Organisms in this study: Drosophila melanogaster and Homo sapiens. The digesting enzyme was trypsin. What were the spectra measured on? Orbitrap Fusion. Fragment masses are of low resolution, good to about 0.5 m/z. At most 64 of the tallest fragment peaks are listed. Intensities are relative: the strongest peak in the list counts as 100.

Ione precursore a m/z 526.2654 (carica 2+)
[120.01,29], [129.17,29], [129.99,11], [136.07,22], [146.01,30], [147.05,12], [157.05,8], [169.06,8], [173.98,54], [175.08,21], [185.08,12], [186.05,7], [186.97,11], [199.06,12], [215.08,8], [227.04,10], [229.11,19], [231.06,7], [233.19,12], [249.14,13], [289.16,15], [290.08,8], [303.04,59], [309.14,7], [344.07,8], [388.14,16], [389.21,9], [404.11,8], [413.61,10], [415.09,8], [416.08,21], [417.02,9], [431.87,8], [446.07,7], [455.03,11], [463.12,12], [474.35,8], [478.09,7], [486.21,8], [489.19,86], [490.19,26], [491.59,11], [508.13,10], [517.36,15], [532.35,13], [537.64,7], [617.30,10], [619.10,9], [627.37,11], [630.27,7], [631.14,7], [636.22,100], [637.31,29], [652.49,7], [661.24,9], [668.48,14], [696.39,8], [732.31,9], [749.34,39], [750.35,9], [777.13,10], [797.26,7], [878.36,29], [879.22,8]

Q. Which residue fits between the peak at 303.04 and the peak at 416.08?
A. They sit 113.04 apart, and that matches leucine or isoleucine (L/I) (residue mass 113.08).

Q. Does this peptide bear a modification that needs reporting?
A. Yes, it carries acetylation on the N-terminus.

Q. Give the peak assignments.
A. 120.01 -> immonium F | 146.01 -> a(1)+ | 157.05 -> y(1)-H2O+ | 173.98 -> b(1)+ | 175.08 -> y(1)+ | 289.16 -> y(2)+ | 303.04 -> b(2)+ | 388.14 -> y(3)+ or a(3)+ | 416.08 -> b(3)+ | 489.19 -> y(4)+ | 490.19 -> y(4)+ iso1 | 517.36 -> precursor-H2O++ | 636.22 -> y(5)+ | 637.31 -> y(5)+ iso1 | 732.31 -> y(6)-NH3+ | 749.34 -> y(6)+ | 750.35 -> y(6)+ iso1 | 878.36 -> y(7)+ | 879.22 -> y(7)+ iso1

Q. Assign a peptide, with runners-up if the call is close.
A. (+42.01)-MELFTVNR
Assignment confidence: firm

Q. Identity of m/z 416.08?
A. The annotation at m/z 416.08 is b(3)+, which stands for the first 3 residues (MEL), charge 1+.

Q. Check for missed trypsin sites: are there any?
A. Missed cleavages: none.

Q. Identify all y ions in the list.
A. y1, y2, y4, y5, y6 and y7.